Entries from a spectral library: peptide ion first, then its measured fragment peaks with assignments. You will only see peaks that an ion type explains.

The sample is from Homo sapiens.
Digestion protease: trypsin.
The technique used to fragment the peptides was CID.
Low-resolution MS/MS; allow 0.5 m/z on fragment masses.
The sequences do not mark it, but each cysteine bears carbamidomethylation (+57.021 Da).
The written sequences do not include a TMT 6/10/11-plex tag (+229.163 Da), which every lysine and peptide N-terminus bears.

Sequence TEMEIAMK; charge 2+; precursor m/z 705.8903
331.2 187 b(1)
376.3 552 y(1)
432.3 162 a(2)
460.3 557 b(2)
507.4 370 y(2)
578.3 998 y(3)
579.4 150 y(3) iso1
691.4 579 y(4)
692.4 288 y(4) iso1
697.1 999 precursor-H2O 2+
720.5 778 b(4)
820.4 278 y(5)
833.3 424 b(5)
904.5 638 b(6)
905.6 164 b(6) iso1
951.5 539 y(6)
952.4 189 y(6) iso1
1035.6 223 b(7)
1036.6 175 b(7) iso1
Match confidence: near certain

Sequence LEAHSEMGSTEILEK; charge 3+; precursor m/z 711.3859
376.3 216 y(1)
377.3 40 y(1) iso1
448.7 89 b(6) 2+
472.3 54 b(2)
505.2 442 y(2)
506.3 144 y(2) iso1
514.4 102 b(7) 2+
542.8 126 b(8) 2+
577.5 116 b(9)-H2O 2+
586.4 112 b(9) 2+
618.4 452 y(3)
619.3 236 y(3) iso1
680.2 78 b(4)
681.4 35 b(4) iso1
701.6 577 b(11) 2+
731.4 159 y(4)
758.2 999 b(12) 2+
767.4 25 b(5)
814.8 752 b(13) 2+
860.5 62 y(5)
878.7 120 b(14) 2+
1048.4 23 y(7)
Match confidence: near certain

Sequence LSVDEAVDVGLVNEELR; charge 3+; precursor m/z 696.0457
530.0 248 b(8) 2+
545.9 223 y(4)
572.2 176 y(10) 2+
579.2 373 b(9) 2+
607.6 999 b(10) 2+
660.2 455 y(5)
664.2 278 b(11) 2+
713.8 624 b(12) 2+
722.0 178 y(13) 2+
759.4 801 y(6)
760.3 250 y(6) iso1
835.6 212 b(14) 2+
844.1 233 b(6)
929.3 614 y(8)
930.3 204 y(8) iso1
956.3 175 b(16) 2+
1058.3 346 b(8)
Match confidence: near certain

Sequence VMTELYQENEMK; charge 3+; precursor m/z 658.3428
376.1 361 y(1)
377.1 42 y(1) iso1
440.2 39 y(5) 2+
460.2 25 b(2)
483.9 222 b(6) 2+
495.7 95 y(6)-NH3 2+ or y(6)-H2O 2+
504.4 35 y(6) 2+
507.3 561 y(2)
508.2 91 y(2) iso1
585.8 28 y(7) 2+
612.5 270 b(8) 2+
636.2 71 y(3)
690.4 46 b(4)
725.3 99 b(10)-H2O 2+ or b(10)-NH3 2+
733.9 999 b(10) 2+
750.4 130 y(4)
751.3 34 y(4) iso1
799.5 106 b(11) 2+
803.3 240 b(5)
804.4 82 b(5) iso1
862.4 97 y(5)-NH3
966.5 156 b(6)
1094.6 64 b(7)
1095.5 45 b(7) iso1
Match confidence: near certain